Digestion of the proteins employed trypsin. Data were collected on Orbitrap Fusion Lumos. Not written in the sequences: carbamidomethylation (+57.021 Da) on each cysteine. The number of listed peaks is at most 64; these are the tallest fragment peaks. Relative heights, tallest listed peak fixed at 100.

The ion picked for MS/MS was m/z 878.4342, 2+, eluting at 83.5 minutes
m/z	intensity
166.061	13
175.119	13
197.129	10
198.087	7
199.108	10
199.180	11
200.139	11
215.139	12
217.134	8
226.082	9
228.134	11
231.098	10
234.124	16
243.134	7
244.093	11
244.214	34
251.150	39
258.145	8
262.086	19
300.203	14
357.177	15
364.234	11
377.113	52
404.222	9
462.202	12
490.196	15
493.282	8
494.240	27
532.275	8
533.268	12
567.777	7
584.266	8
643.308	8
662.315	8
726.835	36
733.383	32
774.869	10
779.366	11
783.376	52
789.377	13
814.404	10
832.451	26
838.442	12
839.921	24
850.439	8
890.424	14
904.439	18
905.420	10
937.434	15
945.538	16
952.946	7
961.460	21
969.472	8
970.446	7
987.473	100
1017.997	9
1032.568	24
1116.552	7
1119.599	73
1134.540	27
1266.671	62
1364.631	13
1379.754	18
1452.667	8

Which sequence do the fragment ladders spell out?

The precursor ion (m/z 878.4342, charge 2+) has a neutral mass of 1754.854 Da.

From the C-terminus, the y series, with water plus one proton (19.018) as its origin:
y1 175.119: +156.101 = R
y3 404.222: +229.103 = a gap (could be Q + T, in either order)
y4 533.268: +129.046 = E
y6 733.383: +200.115 = a gap (could be L/I + S, or T + V, in either order)
y7 832.451: +99.068 = V
y8 945.538: +113.087 = L/I
y9 1032.568: +87.030 = S
y10 1119.599: +87.031 = S
y11 1266.671: +147.072 = F
y12 1379.754: +113.083 = L/I
From the last y ion to the intact peptide (MH+): 376.11 = an unread stretch

b-ion series, N-terminus onward, starting at 1.007 (a proton):
b2 262.086: +261.079 = a gap (could be C(+57.02) + T, or M(+15.99) + N, in either order)
b3 377.113: +115.027 = D
b4 490.196: +113.083 = L/I

From these steps alone: {261.079}DLFSSLV{200.115}E{229.103}R. I and L are not distinguished.

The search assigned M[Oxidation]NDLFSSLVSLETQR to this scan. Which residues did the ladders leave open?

- M[Oxidation]N: calculated 261.078, observed 261.079
- SL: calculated 200.116, observed 200.115
- TQ: calculated 229.106, observed 229.103
Its calculated mass is 1754.851 Da, and the precursor gives 1754.854.

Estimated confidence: 0.99
Fragment ions: 175.119 y1; 404.222 y3; 533.268 y4; 733.383 y6; 832.451 y7; 945.538 y8; 1032.568 y9; 1119.599 y10; 1266.671 y11; 1379.754 y12; 262.086 b2; 377.113 b3; 490.196 b4; 198.087 b2-CH4SO; 462.202 a4
Likely also present: IHIENNSEKEEELIENLLTEFPTEQQQEK [z=4] - 251.150 b2; 364.234 b3; 532.275 y4; 789.377 y6; 890.424 y7; 937.434 b8; 987.473 y8; 1134.540 y9; 1364.631 y11; 1452.667 b12